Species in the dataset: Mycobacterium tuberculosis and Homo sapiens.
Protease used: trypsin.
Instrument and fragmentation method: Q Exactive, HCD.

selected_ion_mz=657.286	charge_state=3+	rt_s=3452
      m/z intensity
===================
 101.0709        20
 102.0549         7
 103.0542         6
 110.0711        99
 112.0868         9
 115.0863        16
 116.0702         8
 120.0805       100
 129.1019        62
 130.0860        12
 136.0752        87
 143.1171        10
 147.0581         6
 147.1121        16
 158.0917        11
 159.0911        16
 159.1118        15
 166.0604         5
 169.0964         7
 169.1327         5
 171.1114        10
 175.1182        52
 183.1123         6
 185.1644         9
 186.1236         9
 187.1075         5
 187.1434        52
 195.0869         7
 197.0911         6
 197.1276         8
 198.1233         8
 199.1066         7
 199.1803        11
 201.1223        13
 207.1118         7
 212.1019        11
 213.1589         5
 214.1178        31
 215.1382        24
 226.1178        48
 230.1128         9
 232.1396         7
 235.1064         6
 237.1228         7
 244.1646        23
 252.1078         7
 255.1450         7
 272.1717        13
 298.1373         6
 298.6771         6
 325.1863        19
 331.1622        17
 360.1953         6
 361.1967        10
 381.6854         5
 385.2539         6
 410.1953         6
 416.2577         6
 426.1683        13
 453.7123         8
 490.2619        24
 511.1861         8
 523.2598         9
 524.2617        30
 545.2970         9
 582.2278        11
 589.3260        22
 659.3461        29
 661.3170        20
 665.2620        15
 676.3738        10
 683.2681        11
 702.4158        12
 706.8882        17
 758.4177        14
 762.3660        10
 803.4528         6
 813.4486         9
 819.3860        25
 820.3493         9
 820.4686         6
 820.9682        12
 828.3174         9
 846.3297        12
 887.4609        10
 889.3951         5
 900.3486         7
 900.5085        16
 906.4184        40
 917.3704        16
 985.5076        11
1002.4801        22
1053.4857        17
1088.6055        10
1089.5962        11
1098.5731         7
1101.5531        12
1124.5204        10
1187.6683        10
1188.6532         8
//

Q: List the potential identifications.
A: SDNHGATYAFSGTHYWR
Confidence in the match: 0.99

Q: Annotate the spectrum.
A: immonium H = 110.0711, immonium R-17 = 112.0868, immonium F = 120.0805, immonium Y = 136.0752, y1-17 = 158.0917, immonium W = 159.0911, y1 = 175.1182, int(HG) = 195.0869, int(YA-28) = 207.1118, int(GAT-18) = 212.1019, int(GAT) = 230.1128, int(YA) = 235.1064, int(NH) = 252.1078, y4(2+) = 331.1622, y2 = 361.1967, y5(2+) = 381.6854, y6(2+) = 410.1953, y7(2+) = 453.7123, b5 = 511.1861, y3 = 524.2617, b6 = 582.2278, y4 = 661.3170, b7-18 = 665.2620, b7 = 683.2681, y5 = 762.3660, y6 = 819.3860, b8-18 = 828.3174, b8 = 846.3297, y7-17 = 889.3951, b9-17 = 900.3486, y7 = 906.4184, b9 = 917.3704, y8 = 1053.4857, y9 = 1124.5204

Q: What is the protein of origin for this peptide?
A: Hemopexin (HPX, P02790, Homo sapiens), residues 268 to 284.

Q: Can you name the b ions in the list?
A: b5, b6, b7, b8 and b9.

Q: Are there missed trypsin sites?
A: The peptide contains none.

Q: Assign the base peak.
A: Ion immonium F is the peak at m/z 120.0805: the immonium ion of phenylalanine.